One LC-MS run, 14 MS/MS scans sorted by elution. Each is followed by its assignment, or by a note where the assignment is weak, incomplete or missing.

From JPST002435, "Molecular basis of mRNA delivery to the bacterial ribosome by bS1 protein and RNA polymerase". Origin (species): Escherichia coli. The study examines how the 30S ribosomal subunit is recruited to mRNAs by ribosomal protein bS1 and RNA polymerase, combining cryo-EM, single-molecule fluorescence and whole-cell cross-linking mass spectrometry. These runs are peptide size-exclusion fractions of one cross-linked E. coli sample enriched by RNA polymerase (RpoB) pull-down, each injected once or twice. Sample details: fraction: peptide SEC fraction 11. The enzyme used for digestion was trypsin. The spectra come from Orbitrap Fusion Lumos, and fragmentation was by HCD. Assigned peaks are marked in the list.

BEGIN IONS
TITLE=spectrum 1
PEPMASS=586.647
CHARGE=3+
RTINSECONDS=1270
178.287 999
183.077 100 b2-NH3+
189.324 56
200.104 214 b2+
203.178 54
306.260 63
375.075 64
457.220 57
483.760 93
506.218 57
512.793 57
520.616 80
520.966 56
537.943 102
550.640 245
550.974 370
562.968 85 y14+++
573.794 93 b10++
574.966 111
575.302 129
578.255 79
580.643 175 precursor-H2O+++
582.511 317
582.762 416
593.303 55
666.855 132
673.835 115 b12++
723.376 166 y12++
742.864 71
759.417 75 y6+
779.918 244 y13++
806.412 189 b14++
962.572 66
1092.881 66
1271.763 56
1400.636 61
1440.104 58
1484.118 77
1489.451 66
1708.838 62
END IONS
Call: AQINHLQGHFAEHKK
Match probability: 90%
Bond coverage: 7 of 14; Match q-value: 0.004; Source protein: Small ribosomal subunit protein uS15 (rpsO, Q8X9M2); Precursor neutral mass: 1756.919 Da; Order not shown by the fragments: N4-H9, A11-E12, H13-K14

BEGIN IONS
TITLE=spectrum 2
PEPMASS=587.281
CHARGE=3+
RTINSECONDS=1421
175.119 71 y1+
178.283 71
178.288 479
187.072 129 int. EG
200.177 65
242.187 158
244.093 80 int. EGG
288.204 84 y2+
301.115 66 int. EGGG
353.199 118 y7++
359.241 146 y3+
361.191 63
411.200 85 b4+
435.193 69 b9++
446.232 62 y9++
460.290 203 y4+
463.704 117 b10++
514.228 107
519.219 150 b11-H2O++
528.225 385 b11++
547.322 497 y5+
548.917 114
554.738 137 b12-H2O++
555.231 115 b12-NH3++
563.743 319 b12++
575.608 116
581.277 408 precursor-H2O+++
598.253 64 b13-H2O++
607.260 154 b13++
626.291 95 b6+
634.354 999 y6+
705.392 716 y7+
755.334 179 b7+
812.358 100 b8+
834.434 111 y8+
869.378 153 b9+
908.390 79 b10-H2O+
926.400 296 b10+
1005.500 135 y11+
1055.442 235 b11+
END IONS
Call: SSHVNTEGGGEASSTAIR
Match probability: 99%
Bond coverage: 13 of 17; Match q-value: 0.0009; Source protein: RNA polymerase sigma-54 factor (rpoN, P24255); Precursor neutral mass: 1758.821 Da; Order not shown by the fragments: S1-V4, N5-T6

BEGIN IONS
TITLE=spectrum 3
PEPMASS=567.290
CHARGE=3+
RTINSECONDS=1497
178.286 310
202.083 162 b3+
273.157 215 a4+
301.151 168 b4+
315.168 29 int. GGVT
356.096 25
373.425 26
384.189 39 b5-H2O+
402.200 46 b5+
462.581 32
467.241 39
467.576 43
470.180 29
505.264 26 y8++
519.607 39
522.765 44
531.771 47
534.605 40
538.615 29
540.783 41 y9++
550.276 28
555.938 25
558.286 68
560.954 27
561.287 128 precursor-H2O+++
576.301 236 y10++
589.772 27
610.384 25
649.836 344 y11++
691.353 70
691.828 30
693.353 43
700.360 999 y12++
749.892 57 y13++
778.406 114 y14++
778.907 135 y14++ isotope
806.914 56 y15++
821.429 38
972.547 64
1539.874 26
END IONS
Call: SGGVTFAAR(+14.02)PQDHSQK
Match probability: 45%
Runners-up: SGGVTFAARPQD(+14.02)HSQK (confidence 35%)
The peaks do not settle the modification site.
Source protein: Large ribosomal subunit protein uL4 (rplD, P60725); Precursor neutral mass: 1698.848 Da

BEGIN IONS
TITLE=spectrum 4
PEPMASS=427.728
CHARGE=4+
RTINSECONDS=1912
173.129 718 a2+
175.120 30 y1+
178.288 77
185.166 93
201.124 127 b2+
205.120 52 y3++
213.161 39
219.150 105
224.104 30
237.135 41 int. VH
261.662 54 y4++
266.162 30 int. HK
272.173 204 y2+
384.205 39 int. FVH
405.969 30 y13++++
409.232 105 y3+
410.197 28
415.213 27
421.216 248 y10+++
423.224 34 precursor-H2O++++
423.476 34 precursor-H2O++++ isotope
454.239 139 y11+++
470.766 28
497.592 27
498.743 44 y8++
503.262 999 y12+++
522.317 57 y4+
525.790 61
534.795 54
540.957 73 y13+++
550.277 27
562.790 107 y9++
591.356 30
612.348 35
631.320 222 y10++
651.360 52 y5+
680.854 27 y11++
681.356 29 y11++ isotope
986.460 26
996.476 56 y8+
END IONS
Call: SLFVHKDTEELHPR
Match probability: 99%
Bond coverage: 11 of 13; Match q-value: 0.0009; Source protein: Isoleucine--tRNA ligase (ileS, Q8XA49); Precursor neutral mass: 1706.883 Da; Order not shown by the fragments: D7-E9

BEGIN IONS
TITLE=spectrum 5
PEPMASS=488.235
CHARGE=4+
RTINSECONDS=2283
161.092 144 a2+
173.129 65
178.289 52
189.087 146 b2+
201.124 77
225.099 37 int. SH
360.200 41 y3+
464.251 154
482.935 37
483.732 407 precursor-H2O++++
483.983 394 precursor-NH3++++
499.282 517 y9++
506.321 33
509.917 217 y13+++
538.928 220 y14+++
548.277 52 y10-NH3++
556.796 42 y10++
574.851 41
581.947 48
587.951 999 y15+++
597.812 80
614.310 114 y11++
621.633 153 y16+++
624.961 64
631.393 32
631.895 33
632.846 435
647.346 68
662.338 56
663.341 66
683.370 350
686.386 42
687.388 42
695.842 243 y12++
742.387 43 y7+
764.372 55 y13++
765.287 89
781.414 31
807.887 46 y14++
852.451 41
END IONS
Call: STFSHYDDVRPGEVGQR
Match probability: 99%
Bond coverage: 10 of 16; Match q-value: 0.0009; Source protein: Large ribosomal subunit assembly factor BipA (bipA, P0A3B3); Precursor neutral mass: 1948.911 Da; Order not shown by the fragments: V9-R10, P11-V14, G15-R17

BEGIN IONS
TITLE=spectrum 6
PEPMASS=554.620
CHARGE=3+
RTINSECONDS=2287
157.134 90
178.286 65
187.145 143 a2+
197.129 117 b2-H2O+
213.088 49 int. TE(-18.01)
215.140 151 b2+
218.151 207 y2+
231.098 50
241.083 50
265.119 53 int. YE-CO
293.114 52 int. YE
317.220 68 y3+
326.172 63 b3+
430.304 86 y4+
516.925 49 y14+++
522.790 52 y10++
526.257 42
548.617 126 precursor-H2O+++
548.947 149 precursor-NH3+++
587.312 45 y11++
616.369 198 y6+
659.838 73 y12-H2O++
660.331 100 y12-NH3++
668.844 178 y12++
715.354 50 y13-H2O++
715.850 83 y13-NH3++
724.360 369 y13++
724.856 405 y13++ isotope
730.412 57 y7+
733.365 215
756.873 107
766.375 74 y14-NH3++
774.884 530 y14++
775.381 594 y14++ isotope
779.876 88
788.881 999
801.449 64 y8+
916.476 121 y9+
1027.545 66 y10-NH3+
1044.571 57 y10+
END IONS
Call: ITE(-18.01)YEKDANGELVAK
Match probability: 75%
Runners-up: IT(-18.01)EYEKDANGELVAK (confidence 5%); ITEYE(-18.01)KDANGELVAK (confidence 5%)
The peaks do not settle the modification site.
Source protein: DNA-directed RNA polymerase subunit beta' (rpoC, P0A8T8); Precursor neutral mass: 1660.838 Da

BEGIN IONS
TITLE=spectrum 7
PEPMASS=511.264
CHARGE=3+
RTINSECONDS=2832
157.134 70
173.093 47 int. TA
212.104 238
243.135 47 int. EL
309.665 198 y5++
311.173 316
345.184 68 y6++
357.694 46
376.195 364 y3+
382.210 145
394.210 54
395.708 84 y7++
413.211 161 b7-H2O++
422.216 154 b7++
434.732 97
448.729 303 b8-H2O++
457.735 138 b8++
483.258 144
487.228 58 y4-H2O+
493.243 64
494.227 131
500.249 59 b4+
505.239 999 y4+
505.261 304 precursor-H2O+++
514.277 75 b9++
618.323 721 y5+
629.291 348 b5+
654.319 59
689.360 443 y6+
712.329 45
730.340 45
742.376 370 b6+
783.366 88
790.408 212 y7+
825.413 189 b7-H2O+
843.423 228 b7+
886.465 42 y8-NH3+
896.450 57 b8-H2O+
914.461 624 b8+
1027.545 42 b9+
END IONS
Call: IRDDELTAIESNR
Match probability: 99%
Bond coverage: 7 of 12; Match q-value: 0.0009; Source protein: RNA polymerase-associated protein RapA (rapA, P60241); Precursor neutral mass: 1530.770 Da; Order not shown by the fragments: I1-D4, S11-R13

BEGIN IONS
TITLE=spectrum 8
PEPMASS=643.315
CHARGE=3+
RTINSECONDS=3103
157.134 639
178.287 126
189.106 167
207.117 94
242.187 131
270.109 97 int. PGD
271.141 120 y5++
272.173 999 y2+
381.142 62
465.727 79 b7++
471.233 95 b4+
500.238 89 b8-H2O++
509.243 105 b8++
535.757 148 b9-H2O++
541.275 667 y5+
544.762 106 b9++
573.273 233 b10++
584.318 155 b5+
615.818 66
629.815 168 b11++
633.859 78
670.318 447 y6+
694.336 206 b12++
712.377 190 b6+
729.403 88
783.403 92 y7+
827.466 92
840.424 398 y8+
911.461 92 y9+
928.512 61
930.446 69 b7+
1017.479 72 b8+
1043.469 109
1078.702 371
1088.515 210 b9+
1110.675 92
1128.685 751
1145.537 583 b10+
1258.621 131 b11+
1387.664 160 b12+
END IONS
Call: RADQIQW(+31.99)SAGIEPGDPR
Match probability: 90%
Bond coverage: 10 of 16; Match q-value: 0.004; Source protein: Isocitrate lyase (aceA, P0A9G6); Precursor neutral mass: 1926.923 Da; Order not shown by the fragments: R1-Q4, P13-D15, P16-R17

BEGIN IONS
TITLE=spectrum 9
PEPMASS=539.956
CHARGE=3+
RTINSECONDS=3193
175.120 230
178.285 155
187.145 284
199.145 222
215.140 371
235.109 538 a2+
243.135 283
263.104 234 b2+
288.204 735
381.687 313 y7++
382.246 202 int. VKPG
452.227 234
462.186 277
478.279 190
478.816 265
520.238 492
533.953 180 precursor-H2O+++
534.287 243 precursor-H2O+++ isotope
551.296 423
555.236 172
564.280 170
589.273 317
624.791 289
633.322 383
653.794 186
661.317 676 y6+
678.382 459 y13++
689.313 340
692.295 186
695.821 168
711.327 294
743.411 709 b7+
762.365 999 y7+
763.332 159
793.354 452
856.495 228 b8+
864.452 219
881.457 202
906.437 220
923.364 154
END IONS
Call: DFVKPGVITGDDVQK
Match probability: 80%
Precursor neutral mass: 1616.846 Da

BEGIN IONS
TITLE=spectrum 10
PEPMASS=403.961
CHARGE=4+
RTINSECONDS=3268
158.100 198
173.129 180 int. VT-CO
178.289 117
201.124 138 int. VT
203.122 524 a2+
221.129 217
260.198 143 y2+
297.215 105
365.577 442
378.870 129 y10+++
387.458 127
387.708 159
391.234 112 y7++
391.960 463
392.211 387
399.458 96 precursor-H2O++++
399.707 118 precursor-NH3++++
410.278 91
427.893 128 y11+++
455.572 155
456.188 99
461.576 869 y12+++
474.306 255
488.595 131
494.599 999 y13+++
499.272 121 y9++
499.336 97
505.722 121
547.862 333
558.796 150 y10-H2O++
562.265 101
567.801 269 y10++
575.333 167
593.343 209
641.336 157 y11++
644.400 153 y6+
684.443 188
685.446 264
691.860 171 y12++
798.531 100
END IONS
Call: MVTFHTN(+0.98)HGDIVIK
Match probability: 95%
Bond coverage: 8 of 13; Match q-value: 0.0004; Source protein: Peptidyl-prolyl cis-trans isomerase B (ppiB, P23869); Precursor neutral mass: 1611.815 Da; Order not shown by the fragments: T6-N7, G9-V12, I13-K14

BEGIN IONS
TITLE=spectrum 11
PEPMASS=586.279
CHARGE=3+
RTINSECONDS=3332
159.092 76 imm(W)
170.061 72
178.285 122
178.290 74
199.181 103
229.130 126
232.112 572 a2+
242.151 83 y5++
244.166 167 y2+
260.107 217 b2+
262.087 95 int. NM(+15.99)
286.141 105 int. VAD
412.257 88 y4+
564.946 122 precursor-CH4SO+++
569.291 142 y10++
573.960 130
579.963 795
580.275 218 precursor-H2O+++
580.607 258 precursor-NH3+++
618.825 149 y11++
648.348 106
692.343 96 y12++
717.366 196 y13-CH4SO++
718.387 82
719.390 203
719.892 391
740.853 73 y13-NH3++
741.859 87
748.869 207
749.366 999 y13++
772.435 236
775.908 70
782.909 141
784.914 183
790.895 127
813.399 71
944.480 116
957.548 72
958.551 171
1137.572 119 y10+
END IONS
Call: C(+57.02)VNM(+15.99)VADLW(+31.99)HAPAPK
Match probability: 80%
Precursor neutral mass: 1755.815 Da

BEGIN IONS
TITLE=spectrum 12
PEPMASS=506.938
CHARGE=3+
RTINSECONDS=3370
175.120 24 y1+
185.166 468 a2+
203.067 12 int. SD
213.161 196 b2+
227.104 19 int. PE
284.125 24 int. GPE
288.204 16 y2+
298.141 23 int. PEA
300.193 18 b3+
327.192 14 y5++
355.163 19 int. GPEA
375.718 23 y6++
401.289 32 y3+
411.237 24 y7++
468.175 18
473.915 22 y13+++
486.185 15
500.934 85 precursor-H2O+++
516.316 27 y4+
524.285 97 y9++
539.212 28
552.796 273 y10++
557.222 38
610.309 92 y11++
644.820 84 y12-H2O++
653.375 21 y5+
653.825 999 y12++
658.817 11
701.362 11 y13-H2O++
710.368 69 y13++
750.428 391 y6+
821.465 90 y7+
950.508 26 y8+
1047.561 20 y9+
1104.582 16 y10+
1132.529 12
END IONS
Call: VISDGPEAPHDILR
Match probability: 99%
Bond coverage: 13 of 13; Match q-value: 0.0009; Source protein: DNA-directed RNA polymerase subunit beta' (rpoC, P0A8T8); Precursor neutral mass: 1517.792 Da; Order not shown by the fragments: none

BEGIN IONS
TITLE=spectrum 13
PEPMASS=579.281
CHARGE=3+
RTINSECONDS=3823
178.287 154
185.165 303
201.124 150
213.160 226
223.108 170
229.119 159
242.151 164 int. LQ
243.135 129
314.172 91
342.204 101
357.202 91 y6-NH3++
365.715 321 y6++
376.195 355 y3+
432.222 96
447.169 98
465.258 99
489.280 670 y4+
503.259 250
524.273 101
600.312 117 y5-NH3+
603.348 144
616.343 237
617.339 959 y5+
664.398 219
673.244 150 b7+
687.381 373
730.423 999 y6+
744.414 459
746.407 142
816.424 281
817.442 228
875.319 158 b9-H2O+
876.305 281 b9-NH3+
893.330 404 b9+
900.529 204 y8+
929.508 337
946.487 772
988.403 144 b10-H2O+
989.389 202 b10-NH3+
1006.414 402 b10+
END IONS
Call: NT(-18.01)DGSTDYGILQINSR
Match probability: 10%
Runners-up: NTDGST(-18.01)DYGILQINSR (confidence 10%); NTDGS(-18.01)TDYGILQINSR (confidence 10%); NTD(-18.01)GSTDYGILQINSR (confidence 5%)
The peaks do not settle the modification site.
Precursor neutral mass: 1734.821 Da

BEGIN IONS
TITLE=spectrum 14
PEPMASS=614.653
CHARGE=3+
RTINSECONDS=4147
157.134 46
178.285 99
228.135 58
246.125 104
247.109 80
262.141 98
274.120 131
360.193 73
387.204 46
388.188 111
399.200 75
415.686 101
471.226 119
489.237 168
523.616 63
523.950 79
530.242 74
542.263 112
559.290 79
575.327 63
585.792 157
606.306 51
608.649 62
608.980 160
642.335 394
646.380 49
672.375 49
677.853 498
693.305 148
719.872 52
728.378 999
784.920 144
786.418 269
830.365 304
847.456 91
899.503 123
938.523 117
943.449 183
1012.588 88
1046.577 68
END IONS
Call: unidentified
Precursor neutral mass: 1840.937 Da